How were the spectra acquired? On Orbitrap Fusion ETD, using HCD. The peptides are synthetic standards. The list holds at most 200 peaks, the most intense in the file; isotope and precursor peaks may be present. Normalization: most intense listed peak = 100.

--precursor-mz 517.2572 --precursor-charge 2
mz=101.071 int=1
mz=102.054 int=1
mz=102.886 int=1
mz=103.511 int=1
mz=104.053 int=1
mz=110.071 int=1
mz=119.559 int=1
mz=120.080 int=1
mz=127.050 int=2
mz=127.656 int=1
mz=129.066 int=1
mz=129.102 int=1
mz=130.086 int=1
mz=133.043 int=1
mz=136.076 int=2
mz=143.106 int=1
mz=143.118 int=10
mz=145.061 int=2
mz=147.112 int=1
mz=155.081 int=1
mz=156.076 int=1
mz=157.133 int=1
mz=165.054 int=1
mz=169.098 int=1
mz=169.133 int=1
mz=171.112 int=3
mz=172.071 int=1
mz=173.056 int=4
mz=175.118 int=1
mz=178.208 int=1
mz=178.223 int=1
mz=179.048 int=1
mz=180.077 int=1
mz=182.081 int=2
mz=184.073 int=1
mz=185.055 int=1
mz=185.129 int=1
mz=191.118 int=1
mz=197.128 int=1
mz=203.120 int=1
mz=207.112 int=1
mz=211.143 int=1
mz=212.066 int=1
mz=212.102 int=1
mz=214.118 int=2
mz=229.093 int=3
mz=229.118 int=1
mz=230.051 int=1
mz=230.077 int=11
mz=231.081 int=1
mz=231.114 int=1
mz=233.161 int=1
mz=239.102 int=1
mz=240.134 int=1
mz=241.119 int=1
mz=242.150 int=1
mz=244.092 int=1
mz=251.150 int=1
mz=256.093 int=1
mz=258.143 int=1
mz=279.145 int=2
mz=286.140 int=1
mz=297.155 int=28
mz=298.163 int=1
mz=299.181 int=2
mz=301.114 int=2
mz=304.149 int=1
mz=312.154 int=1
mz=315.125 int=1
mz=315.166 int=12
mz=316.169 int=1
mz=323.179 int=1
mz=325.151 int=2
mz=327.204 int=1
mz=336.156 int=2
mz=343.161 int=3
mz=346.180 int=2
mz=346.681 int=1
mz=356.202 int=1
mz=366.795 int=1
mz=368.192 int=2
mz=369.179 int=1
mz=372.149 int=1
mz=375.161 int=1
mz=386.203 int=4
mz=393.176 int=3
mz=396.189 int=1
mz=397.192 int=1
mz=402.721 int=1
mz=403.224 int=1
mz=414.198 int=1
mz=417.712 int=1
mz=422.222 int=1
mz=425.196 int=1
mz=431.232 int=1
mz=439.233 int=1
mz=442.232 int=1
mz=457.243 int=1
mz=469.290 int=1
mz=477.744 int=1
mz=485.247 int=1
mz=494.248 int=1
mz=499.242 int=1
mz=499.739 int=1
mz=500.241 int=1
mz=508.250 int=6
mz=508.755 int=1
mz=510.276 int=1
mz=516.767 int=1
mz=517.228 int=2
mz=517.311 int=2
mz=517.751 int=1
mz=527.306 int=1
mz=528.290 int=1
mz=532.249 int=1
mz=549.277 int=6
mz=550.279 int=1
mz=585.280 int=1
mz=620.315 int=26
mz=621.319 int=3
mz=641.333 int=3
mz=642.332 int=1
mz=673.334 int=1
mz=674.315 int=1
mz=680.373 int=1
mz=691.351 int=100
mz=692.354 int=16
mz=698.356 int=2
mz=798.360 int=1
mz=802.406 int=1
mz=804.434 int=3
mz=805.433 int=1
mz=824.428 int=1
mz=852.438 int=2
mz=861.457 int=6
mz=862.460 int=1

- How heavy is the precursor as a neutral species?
  Subtract 1.00728 from the m/z and multiply the result by 2: 1032.500 Da.

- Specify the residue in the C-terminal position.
  Y = tyrosine.

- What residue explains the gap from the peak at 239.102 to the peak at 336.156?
  Here the gap is 97.054, a match for proline (P) with its residue mass of 97.053.

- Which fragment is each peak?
  - y1 +Y, 182.081
- y2 +G, 239.102
- y3 +P, 336.156
- y4 +G, 393.176
- y5 +R, 549.277
- y6 +A, 620.315
- y7 +A, 691.351
- y7^2, 346.180
- y8 +I, 804.434
- y8^2, 402.721
- y9 +G, 861.457
- y9^2, 431.232
- b2 +GD, 173.056
- b3 +G, 230.077
- b4 +I, 343.161
- b5 +A, 414.198
- b7 +AR, 641.333
- b8 +G, 698.356
- b10 +PG, 852.438
- y4-18, 375.161
- y5-17, 532.249
- b3-18, 212.066
- b4-18, 325.151
- b5-18, 396.189
- b10-18^2, 417.712
- a2, 145.061
- a4, 315.166
- a5, 386.203
- a10, 824.428
- prec-18^2, 508.250
- internal GI-28, 143.118
- internal GP, 155.081
- internal IA-28, 157.133
- internal GI, 171.112
- internal IA, 185.129
- internal GPG, 212.102
- internal GIA, 242.150
- internal DGI, 286.140
- internal AAR, 299.181
- internal AARG, 356.202
- Imm-Y, 136.076
- b3 iso1, 231.081
- a4 iso1, 316.169
- y7^2 iso1, 346.681
- b5-18 iso1, 397.192
- y8^2 iso1, 403.224
- prec-18^2 iso1, 508.755
- y5 iso1, 550.279
- y6 iso1, 621.319
- b7 iso1, 642.332
- y7 iso1, 692.354
- y8 iso1, 805.433
- y9 iso1, 862.460

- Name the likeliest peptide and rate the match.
  GDGIAARGPGY, secure

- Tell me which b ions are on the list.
  b2, b3, b4, b5, b7, b8 and b10.

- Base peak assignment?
  That peak, m/z 691.351, is y7: the last 7 residues (AARGPGY), charge 1+.

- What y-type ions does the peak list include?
  y1, y2, y3, y4, y5, y6, y7, y8 and y9.

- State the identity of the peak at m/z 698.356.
  m/z 698.356 is identified as b8, representing the first 8 residues (GDGIAARG), charge 1+.